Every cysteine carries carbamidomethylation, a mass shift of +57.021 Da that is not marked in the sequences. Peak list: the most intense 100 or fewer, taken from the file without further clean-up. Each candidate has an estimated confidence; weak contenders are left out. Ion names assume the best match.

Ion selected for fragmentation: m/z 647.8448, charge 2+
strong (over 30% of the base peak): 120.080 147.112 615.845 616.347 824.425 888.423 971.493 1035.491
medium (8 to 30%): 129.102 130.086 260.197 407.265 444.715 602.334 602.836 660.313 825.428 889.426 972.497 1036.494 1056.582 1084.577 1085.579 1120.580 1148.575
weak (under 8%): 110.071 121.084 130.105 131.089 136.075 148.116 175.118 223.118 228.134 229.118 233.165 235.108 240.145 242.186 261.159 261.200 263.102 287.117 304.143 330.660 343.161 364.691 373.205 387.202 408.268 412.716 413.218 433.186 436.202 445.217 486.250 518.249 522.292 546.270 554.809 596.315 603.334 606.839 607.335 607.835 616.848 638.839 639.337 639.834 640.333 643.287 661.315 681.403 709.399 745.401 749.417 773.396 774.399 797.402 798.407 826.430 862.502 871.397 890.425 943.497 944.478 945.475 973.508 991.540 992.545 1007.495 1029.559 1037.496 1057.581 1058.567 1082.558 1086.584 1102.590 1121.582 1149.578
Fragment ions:
ion	m/z
imm. F	120.08
imm. F isotope	121.08
y1-H2O	129.10
y1-NH3	130.09
y1-H2O isotope	130.11
y1-NH3 isotope	131.09
y1	147.11
y1 isotope	148.12
internal-LN	228.13
internal-ID	229.12
internal-FI-CO	233.17
internal-DF-CO	235.11
b2-CH4SO	240.15
y2-H2O	242.19
y2	260.20
internal-FI	261.16
y2 isotope	261.20
internal-DF	263.10
b2-NH3	287.12
b2	304.14
b5^2+	330.66
internal-NID	343.16
b6^2+	387.20
y3	407.27
y3 isotope	408.27
b3	433.19
b7-NH3^2+	436.20
b7^2+	444.72
b7^2+ isotope	445.22
b8^2+	518.25
y4	522.29
b4	546.27
b5-CH4SO	596.32
p-CH4SO^2+	615.85
p-CH4SO^2+ isotope	616.35
p-CH4SO^2+ 2nd isotope	616.85
p-H2O^2+	638.84
p-H2O^2+ isotope	639.34
p-H2O^2+ 2nd isotope	639.83
p-H2O^2+ 3rd isotope	640.33
b5-NH3	643.29
b5	660.31
b5 isotope	661.32
b6-CH4SO	709.40
a6	745.40
y6	749.42
b6	773.40
b6 isotope	774.40
b7-CH4SO	824.43
b7-CH4SO isotope	825.43
b7-CH4SO 2nd isotope	826.43
y7	862.50
b7-NH3	871.40
b7	888.42
b7 isotope	889.43
b7 2nd isotope	890.43
b8-CH4SO	971.49
b8-CH4SO isotope	972.50
b8-CH4SO 2nd isotope	973.51
y8	991.54
y8 isotope	992.55
a8	1007.50
b8	1035.49
b8 isotope	1036.49
b8 2nd isotope	1037.50
b9-CH4SO	1084.58
b9-CH4SO isotope	1085.58
b9-CH4SO 2nd isotope	1086.58
a9	1120.58
a9 isotope	1121.58
b9	1148.58
b9 isotope	1149.58
Sequences that fit:
1. M[Oxidation]RELNIDFIK (firm)
Molecular formula: C57H95N15O17S
Calculated mass: 1293.6751 Da
Share of listed intensity explained: 88%
Cleavages seen: 8 of 9
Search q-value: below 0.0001
Residues whose order the peaks leave open: M1-R2

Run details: Material from Prevotella intermedia ATCC 25611 = DSM 20706 was analysed. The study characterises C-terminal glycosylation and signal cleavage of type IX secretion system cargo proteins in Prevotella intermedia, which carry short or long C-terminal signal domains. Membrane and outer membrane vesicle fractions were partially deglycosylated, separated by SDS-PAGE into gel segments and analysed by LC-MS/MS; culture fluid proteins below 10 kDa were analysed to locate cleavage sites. Experimental condition: strain: ATCC 25611; medium: brain-heart infusion and tryptic soy broth with hemin, vitamin K and cysteine; time: 24 h growth. Protein cleavage by trypsin. The data come from Orbitrap Fusion Lumos.